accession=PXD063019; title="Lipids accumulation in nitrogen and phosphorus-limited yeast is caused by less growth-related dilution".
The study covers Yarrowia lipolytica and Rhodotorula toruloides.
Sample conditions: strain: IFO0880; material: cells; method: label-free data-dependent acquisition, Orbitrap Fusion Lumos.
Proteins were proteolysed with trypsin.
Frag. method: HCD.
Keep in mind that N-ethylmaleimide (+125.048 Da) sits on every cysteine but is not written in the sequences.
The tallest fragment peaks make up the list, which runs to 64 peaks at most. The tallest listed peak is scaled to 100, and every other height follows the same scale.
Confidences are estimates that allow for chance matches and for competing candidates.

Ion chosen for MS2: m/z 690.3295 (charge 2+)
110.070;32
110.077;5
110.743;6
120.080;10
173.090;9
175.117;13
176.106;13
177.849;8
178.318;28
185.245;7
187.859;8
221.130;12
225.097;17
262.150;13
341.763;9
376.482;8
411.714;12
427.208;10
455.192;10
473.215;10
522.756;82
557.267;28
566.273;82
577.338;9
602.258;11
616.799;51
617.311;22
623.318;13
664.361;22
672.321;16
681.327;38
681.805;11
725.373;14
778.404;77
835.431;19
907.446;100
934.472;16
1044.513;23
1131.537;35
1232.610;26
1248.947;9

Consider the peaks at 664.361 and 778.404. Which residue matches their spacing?
The step is 114.043; asparagine (N) has residue mass 114.043 and matches it.

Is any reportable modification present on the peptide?
Modifications to report: none.

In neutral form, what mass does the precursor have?
1378.644 Da, where the mass equals 2 times (m/z − 1.00728).

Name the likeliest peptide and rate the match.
{"FTSHENSTTLSR": 0.99}

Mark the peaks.
110.07: imm H
120.08: imm F
175.12: y1
221.13: a2
225.10: int SH
262.15: y2
473.22: b4
522.76: y9^2
557.27: y10-H2O^2
566.27: y10^2
577.34: y5
602.26: b5
616.80: y11^2
664.36: y6
681.33: prec-H2O^2
778.40: y7
907.45: y8
1044.51: y9
1131.54: y10